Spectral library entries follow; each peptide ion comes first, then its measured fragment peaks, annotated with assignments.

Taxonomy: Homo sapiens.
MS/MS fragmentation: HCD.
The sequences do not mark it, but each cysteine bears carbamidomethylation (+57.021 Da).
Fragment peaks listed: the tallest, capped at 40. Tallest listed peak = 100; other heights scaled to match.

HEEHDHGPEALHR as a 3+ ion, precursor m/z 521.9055
110.071:100%[H immonium] 779.416:86%[y7] 722.394:65%[y6] 648.237:43%[b5] 267.109:42%[b2] 379.154:42% 516.238:38%[parent-H2O^3 13C] 175.119:38%[y1] 393.152:37%[b6^2] 421.662:36%[b7^2]
515.904:33%[parent-H2O^3] 458.741:33%[y8^2] 496.298:30%[y4] 713.825:24%[y12^2] 361.701:21%[y6^2] 390.210:19%[y7^2] 301.059:19% 299.061:17% 625.342:16%[y5] 249.098:15%[b2-H2O]
916.474:14%[y8] 785.298:13%[b6] 704.821:13%[y12-H2O^2] 239.114:13%[a2] 378.140:13%[b3-H2O] 312.178:13%[y2] 425.263:12%[y3] 640.298:11%[y11-H2O^2] 649.305:11%[y11^2] 253.091:11%[internal-HD]
396.152:10%[b3] 584.784:10%[y10^2] 630.231:9%[b5-H2O] 384.147:8%[b6-H2O^2] 195.088:8%[internal-HG] 324.622:7%[b5^2] 510.233:7% 501.892:7% 167.056:7% 533.211:7%[b4]
Certainty: firm, 99%

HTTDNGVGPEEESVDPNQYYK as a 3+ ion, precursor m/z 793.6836
812.392:100%[y6] 725.320:78%[b7] 927.420:58%[y7] 782.340:42%[b8] 1113.525:28%[y9] 636.368:25% 1008.432:20%[b10] 707.308:19%[b7-H2O] 626.253:18%[b6] 647.361:18%
284.124:17%[internal-GPE] 413.166:16%[internal-GPEE] 1026.488:16%[y8] 406.701:16%[y6^2] 708.299:14%[b7-NH3] 310.175:13%[y2] 697.326:12%[a7] 356.145:12%[internal-PEE] 147.113:12%[y1] 473.240:12%[y3]
340.159:12%[b3] 569.237:12%[b5] 227.102:11%[internal-PE] 542.208:11% 1335.553:11%[b13-H2O] 1137.493:11%[b11] 155.081:10%[internal-GP] 1242.559:9%[y10] 259.093:9%[internal-EE] 239.114:9%[b2]
611.233:9% 455.187:8%[b4] 764.331:8%[b8-H2O] 130.086:7%[y1-NH3] 1371.600:7%[y11] 485.190:7%[internal-PEEE] 1266.517:7%[b12] 663.292:6% 241.081:6%[internal-EE-H2O] 680.311:6%
Certainty: firm, 99%

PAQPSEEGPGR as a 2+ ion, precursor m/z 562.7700
828.384:100%[y8] 297.156:42%[b3] 101.071:37%[Q immonium] 169.097:23%[b2] 469.720:21%[y9-H2O^2] 141.102:16%[a2] 386.214:15%[y4] 1027.481:10%[y10] 269.161:9%[a3] 217.082:8%[internal-SE]
515.258:8%[y5] 84.045:7%[E-H2O immonium] 414.696:7%[y8^2] 731.331:7%[y7] 956.445:6%[y9] 939.418:5%[y9-NH3] 186.124:5% 639.301:4% 810.411:4% 200.103:4%[internal-AQ]
136.076:3% 329.194:3%[y3] 706.839:3% 134.045:3% 175.119:3%[y1] 554.265:3% 279.146:2%[b3-H2O] 811.369:2% 644.299:2%[y6] 209.092:2%
189.088:2%[internal-SE-CO] 478.725:2%[y9^2] 739.382:2% 129.103:2% 554.760:2% 102.056:2%[E immonium] 1010.457:1%[y10-NH3] 735.347:1% 504.765:1% 89.071:1%
Certainty: firm, 99%